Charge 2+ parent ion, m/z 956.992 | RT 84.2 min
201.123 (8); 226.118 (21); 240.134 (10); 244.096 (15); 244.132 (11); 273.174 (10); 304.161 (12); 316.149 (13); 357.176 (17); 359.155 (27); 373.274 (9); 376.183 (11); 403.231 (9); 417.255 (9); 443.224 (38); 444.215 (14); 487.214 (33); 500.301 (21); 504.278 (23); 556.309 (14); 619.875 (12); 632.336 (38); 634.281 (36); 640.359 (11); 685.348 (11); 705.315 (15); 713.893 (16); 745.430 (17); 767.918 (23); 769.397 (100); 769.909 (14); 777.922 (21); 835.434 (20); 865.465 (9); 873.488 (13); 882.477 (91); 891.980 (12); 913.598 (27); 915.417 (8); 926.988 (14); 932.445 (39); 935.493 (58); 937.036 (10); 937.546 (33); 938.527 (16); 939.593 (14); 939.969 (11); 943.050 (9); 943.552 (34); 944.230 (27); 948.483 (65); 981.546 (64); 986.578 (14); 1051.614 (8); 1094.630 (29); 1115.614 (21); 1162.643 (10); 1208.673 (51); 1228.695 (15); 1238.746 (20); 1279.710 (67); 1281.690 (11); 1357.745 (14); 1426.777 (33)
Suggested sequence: (+43.01)-SIDQFANLVLHQTVER - 0.99
Monoisotopic mass: 1911.9803 Da; Bond coverage: 14 of 15; Organism: Homo sapiens; Observed mass: 1911.969 Da; Order not fixed by the main ion series: E15-R16
Fragment assignments: y2 +ER = 304.161 | y3 +V = 403.231 | y4 +T = 504.278 | y5 +Q = 632.336 | y6 +H = 769.397 | y7 +L = 882.477 | y8 +V = 981.546 | y9 +L = 1094.630 | y10 +N = 1208.673 | y11 +A = 1279.710 | y11 2+ = 640.359 | y12 +F = 1426.777 | y12 2+ = 713.893 | y13 2+ +Q = 777.922 | y14 2+ +D = 835.434 | y15 2+ +I = 891.980 | b2 +(+43.01)-SI = 244.132 | b3 +D = 359.155 | b4 +Q = 487.214 | b5 +F = 634.281 | b6 +A = 705.315 | b8 +NL = 932.445 | b2-H2O = 226.118 | b8-NH3 = 915.417 | parent-NH3 2+ = 948.483 | internal TV = 201.123 | internal IDQ = 357.176

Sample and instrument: This one is from Homo sapiens. Sample details: strain: BT-474; material: cultured breast cancer cells; extract: full proteome, hydrophilic strong anion exchange fractionation; fraction: 9. Cleaved with trypsin. Fragmentation mode: HCD.